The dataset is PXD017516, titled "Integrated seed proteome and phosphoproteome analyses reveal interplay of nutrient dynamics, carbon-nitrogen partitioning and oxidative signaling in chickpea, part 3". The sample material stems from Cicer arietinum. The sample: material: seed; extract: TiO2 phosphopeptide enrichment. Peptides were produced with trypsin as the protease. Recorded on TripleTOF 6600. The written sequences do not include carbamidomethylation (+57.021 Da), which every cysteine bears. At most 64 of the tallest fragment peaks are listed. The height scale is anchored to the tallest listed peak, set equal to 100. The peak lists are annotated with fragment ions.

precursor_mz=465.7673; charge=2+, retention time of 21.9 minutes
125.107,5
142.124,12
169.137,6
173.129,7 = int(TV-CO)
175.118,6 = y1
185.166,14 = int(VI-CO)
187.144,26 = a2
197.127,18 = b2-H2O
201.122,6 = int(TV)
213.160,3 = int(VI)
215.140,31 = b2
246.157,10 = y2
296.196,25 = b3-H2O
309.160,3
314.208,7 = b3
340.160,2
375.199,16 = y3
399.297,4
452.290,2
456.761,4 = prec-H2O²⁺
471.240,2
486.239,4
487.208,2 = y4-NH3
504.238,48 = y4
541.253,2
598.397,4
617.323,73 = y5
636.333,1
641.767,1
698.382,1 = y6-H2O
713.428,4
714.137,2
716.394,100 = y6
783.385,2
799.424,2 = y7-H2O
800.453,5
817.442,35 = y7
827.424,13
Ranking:
1) LTVIEEAR	0.99
Modifications: none
Elemental formula: C40H71N11O14
Calculated monoisotopic mass: 929.5182 Da
Backbone bonds with an ion: 7 of 7
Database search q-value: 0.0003
Order not shown by the fragments: none